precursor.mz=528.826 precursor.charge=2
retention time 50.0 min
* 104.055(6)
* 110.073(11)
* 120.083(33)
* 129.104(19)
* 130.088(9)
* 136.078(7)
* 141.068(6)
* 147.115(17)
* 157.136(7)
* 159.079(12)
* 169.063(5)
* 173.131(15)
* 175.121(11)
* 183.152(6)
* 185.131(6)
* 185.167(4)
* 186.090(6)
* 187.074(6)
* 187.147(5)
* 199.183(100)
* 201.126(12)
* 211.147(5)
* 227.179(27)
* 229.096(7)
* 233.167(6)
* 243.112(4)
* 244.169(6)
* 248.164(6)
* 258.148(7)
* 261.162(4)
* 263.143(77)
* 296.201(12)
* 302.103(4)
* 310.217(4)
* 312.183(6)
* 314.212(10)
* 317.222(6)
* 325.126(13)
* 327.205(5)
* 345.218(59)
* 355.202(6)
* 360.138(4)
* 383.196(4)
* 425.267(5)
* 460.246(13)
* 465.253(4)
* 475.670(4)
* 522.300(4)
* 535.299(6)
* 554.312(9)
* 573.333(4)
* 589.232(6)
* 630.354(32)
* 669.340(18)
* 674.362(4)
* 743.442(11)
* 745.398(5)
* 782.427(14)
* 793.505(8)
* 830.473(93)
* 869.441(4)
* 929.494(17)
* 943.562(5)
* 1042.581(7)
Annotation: 147.115 -> y1, 248.164 -> y2, 345.218 -> y3, 460.246 -> y4, 573.333 -> y5, 630.354 -> y6, 743.442 -> y7, 830.473 -> y8, 943.562 -> y9, 227.179 -> b2, 314.212 -> b3, 129.104 -> y1-H2O, 130.088 -> y1-NH3, 327.205 -> y3-H2O, 296.201 -> b3-H2O, 199.183 -> a2, 173.131 -> internal IS-CO, 201.126 -> internal IS, 258.148 -> internal SLG, 383.196 -> internal GIDP
Peptide candidates:
1. LISLGIDPTK, probability 0.99
Modified residues: none; Monoisotopic mass: 1055.6227 Da; Share of listed intensity explained: 54%; Backbone bonds with an ion: 9 of 9; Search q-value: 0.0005; Source protein: CYTH domain-containing protein (CKN69_08130, A0A7Z8D0B3); Taxon: Carnobacterium divergens; Measured neutral mass: 1055.637 Da; Order not fixed by the main ion series: none
Another precursor seems to contribute: ANNNMLFLDEIHR/3 at m/z 529.60, with 175.121 -> y1, 186.090 -> b2, 312.183 -> y2, 425.267 -> y3, 554.312 -> y4, 669.340 -> y5, 782.427 -> y6, 929.494 -> y7, 1042.581 -> y8

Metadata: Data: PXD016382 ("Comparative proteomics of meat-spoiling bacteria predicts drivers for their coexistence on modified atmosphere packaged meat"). Sample conditions: material: bacterial cells; medium: meat simulation medium; time: exponential growth phase. Proteolytic enzyme: trypsin. Measured on Q Exactive HF-X (HCD).